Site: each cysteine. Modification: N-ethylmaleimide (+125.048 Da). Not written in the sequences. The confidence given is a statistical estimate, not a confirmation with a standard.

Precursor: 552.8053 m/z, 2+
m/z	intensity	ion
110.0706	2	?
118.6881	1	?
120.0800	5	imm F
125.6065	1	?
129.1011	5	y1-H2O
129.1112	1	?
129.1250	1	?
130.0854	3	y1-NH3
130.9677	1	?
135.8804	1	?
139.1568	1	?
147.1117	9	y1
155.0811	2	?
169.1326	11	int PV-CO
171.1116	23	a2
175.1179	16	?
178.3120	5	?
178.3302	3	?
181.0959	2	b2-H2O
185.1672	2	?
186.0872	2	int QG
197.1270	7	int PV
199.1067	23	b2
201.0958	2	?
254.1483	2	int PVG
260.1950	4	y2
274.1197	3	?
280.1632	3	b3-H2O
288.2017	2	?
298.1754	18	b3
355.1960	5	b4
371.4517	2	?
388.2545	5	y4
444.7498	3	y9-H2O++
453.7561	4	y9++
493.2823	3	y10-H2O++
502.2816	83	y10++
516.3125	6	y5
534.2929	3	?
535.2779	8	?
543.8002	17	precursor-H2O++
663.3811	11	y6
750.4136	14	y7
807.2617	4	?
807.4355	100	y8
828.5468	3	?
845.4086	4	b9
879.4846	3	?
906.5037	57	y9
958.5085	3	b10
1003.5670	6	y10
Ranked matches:
#1 TPVGSFQGALK, 0.99
Mods: none
Theoretical neutral mass: 1103.5975 Da
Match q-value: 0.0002
Neutral mass: 1103.596 Da

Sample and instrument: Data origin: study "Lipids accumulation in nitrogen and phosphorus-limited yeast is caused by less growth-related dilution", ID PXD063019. Species listed for the study: Yarrowia lipolytica and Rhodotorula toruloides. Recorded for this sample: strain: IFO0880; material: cells; method: label-free data-dependent acquisition, Orbitrap Fusion Lumos. enzyme=trypsin. Note that fragmentation was by HCD.